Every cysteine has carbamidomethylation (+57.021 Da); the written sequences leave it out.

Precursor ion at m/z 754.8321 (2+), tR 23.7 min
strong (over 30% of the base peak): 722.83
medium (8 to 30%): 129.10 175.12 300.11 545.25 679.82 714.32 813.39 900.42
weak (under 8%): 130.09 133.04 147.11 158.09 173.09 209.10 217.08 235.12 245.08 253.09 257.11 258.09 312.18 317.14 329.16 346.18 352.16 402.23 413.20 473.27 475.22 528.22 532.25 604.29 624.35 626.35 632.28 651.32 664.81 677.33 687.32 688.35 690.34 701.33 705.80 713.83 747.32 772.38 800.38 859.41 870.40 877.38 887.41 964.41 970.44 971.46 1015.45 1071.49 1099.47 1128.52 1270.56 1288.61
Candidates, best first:
  CRIDSPASM[Oxidation]ENGR, confident, 99%
PTMs: oxidation on M9
Theoretical neutral mass: 1507.6508 Da
Species: Treponema denticola
Residues whose order the peaks leave open: C1-R2, I3-D4, P6-A7, N11-G12
Fragment ions: a1 133.04; y1-NH3 158.09; y1 175.12; b2-NH3 300.11; b2 317.14; y3-NH3 329.16; y3 346.18; a3 402.23; b3-NH3 413.20; y4 475.22; b4-NH3 528.22; b4 545.25; a5 604.29; b5 632.28; prec-CH4SO²⁺ 722.83; a7 772.38; b7 800.38; y8-CH4SO 813.39; a8 859.41; y8 877.38; b8 887.41; y9-CH4SO 900.42; y9 964.41; b9-CH4SO 970.44; y10-CH4SO 1015.45; y11-CH4SO 1128.52

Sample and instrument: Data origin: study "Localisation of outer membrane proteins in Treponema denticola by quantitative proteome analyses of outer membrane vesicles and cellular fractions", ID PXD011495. Sample organism: Treponema denticola ATCC 35405. Recorded for this sample: strain: ATCC 35405. Protease used: trypsin. The instrument in this experiment was Q Exactive.